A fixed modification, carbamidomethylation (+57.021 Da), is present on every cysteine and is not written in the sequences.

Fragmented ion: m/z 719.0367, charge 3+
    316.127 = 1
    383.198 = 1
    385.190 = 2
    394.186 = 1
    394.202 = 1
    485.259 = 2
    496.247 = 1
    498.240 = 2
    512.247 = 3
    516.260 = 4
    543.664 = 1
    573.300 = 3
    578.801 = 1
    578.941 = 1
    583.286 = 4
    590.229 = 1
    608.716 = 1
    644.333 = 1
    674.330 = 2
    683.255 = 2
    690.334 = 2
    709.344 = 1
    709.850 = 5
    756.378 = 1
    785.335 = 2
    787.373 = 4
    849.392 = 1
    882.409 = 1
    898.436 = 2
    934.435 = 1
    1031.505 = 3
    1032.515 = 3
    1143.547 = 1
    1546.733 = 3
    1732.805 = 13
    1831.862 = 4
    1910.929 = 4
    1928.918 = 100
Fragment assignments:
316.13,int(WE)
385.19,y6-H2O 2+
394.20,y6 2+
512.25,int(PVWE)
516.26,y8 2+
583.29,int(PVWEA)
690.33,y5
709.34,y12 2+
787.37,y6
934.44,y7
1031.51,y8
1032.52,y8 M+1
1546.73,y13
1732.81,y14
1831.86,y15
1910.93,y16-H2O
1928.92,y16
Top hit: LIPVWEASDLPFPSHYQR
How sure: 0.99
Monoisotopic mass: 2154.0898 Da; Error: -0.7 ppm; Share of listed intensity explained: 82%; Backbone bonds with an ion: 9 of 17; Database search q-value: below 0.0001; From protein: Zona pellucida sperm-binding protein 4 (ZP4, Q9BH11); Position in protein: 399-416; Taxon: Bos taurus; Measured neutral mass: 2154.088 Da; Residues the ladder does not order: A7-L10, S14-R18

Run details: Origin (species): Bos taurus. The study follows proteome changes across preimplantation development of bovine embryos produced in vivo in superovulated, inseminated donor cows. Pools of embryos at successive stages (8-12 cell, morula, compact morula, blastocyst in these runs) were compared by label-free spectral counting, with pairwise comparisons between consecutive stages. Protease: trypsin. Instrument | timsTOF Pro.